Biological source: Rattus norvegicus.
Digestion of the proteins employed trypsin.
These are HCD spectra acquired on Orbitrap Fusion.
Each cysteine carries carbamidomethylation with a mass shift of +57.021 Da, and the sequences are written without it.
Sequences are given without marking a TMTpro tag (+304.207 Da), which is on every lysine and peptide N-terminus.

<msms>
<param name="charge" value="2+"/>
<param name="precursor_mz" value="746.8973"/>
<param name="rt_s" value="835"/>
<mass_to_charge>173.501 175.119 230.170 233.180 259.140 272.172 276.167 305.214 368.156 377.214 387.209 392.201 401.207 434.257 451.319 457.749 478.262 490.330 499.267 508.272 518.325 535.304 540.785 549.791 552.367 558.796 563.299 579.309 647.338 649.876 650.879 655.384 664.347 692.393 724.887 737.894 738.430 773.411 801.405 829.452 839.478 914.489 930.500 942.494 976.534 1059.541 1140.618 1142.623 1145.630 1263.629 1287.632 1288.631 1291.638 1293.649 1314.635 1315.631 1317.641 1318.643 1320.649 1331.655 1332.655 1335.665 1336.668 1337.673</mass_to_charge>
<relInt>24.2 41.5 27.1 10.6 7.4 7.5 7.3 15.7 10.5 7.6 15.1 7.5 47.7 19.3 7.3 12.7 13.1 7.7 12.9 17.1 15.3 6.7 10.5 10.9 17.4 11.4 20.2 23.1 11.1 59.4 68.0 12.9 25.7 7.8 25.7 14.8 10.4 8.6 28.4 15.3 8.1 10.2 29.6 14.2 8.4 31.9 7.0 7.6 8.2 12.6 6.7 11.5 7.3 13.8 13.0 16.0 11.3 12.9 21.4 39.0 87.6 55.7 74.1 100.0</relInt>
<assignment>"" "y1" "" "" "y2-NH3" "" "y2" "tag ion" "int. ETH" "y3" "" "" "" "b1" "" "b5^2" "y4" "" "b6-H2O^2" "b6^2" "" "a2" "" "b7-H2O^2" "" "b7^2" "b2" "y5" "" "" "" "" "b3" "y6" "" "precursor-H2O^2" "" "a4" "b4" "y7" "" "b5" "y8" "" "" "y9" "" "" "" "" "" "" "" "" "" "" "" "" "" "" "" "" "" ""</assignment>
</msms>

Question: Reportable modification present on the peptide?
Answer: The answer is no.

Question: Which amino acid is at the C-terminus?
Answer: It is arginine (R).

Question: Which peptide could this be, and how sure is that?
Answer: EETHITTTTR - 99%
Probably mixed in: GGVHTADTK, 2+, precursor 747.43. Ions: 451.319 = y1; 518.325 = b3; 552.367 = y2; 655.384 = b4; 738.430 = y4; 839.478 = y5; 942.494 = b7; 976.534 = y6